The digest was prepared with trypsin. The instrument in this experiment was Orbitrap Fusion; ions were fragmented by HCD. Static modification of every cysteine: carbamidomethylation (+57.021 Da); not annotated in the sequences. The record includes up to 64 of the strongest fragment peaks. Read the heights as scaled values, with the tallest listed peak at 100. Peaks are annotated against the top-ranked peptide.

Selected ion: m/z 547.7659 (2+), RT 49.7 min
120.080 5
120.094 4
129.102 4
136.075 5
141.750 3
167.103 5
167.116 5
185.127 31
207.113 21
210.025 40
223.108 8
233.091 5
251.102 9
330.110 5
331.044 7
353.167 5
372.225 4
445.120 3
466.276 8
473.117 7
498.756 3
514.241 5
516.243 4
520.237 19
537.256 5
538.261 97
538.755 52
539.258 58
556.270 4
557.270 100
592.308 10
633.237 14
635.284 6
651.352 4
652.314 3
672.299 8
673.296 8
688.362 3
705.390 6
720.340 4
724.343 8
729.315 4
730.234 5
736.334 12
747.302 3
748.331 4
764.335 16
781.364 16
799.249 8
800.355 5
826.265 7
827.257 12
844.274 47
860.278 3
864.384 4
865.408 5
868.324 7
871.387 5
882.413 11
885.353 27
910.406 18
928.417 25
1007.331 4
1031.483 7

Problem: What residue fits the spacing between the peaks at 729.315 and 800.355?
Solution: The spacing comes out at 71.040. That corresponds to alanine (A), residue mass 71.037.

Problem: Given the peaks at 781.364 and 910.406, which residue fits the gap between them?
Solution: That is a gap of 129.042, so it matches glutamate (E) (residue mass 129.043).

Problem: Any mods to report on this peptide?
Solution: Yes, the peptide has a heavy SILAC label on R1 and a heavy SILAC label on R10.

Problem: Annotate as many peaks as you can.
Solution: y1 at 185.127, y4 at 557.270, y5 at 672.299, y6 at 729.315, y7 at 800.355, y8 at 871.387, y9 at 928.417, b6 at 538.261, b7 at 724.343, b8 at 781.364, b9 at 910.406, y1-H2O at 167.116, b2-NH3 at 207.113, b8-NH3 at 764.335, a9 at 882.413, precursor-H2O^2 at 538.755, precursor-NH3^2 at 539.258

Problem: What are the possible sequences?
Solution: R[Label:13C(6)15N(4)]GAAGDWGER[Label:13C(6)15N(4)] [firm, 99%]

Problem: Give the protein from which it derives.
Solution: Nucleolar and coiled-body phosphoprotein 1 (NOLC1, Q14978), residues 648 to 657.

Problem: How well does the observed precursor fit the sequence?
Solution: With a calculated m/z of 547.7657, the error comes to +0.4 ppm.

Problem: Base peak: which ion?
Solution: The m/z 557.270 peak is y4, meaning the last 4 residues (WGER), charge 1+.

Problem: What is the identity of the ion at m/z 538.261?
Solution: The peak at m/z 538.261 is b6: the first 6 residues (RGAAGD), charge 1+.